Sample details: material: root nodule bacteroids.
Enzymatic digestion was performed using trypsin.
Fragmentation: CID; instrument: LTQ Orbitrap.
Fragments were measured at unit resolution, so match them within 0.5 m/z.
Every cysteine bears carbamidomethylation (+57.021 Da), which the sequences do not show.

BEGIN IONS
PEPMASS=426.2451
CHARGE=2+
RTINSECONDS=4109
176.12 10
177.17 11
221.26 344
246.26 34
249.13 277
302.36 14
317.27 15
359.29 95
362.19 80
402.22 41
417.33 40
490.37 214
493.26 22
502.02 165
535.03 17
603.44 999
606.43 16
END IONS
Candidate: TFLMLAR 99%
Modifications: none | Precursor error: +2.5 ppm | Bonds covered: 4 of 6 | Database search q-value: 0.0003 | Measured neutral mass: 850.476 Da | Residues whose order the peaks leave open: T1-F2, A6-R7
Ion assignments: 221.26 a2, 246.26 y2, 249.13 b2, 359.29 y3, 362.19 b3, 417.33 p-H2O 2+, 490.37 y4, 493.26 b4, 603.44 y5, 606.43 b5